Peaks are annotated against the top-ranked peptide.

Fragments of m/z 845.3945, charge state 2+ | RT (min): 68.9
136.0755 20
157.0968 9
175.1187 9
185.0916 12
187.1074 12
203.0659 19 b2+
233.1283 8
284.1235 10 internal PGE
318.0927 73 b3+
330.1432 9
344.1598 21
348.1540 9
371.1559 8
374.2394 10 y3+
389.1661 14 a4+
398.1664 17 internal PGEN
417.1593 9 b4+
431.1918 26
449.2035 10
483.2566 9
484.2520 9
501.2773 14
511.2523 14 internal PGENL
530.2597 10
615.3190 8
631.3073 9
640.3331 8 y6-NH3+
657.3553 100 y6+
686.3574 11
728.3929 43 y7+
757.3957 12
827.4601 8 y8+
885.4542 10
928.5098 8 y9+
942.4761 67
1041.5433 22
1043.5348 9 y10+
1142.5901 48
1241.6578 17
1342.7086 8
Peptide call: SDDVETDTVAPGENLK (near certain)
Modifications: none
Molecular formula: C69H112N18O31
Precursor error: +0.2 ppm
Explained intensity: 46%
Protein: Eukaryotic peptide chain release factor GTP-binding subunit ERF3A (GSPT1, P15170)
Protein positions: 348-363
Species: Homo sapiens
Neutral mass: 1688.774 Da

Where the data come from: Species of origin: Homo sapiens. Biopsies homogenized in sodium deoxycholate buffer, FASP trypsin digestion, ethyl acetate phase inversion cleanup; nanoLC C18 50 cm column, 225 min gradient, Q Exactive Plus positive mode DDA top12, technical triplicates. Experimental condition: material: colon mucosa biopsy (sigmoid); clinical group: ulcerative colitis (non-inflamed tissue); method: nanoLC C18, Q Exactive Plus, positive DDA, label-free. The experiment used HCD for fragmentation.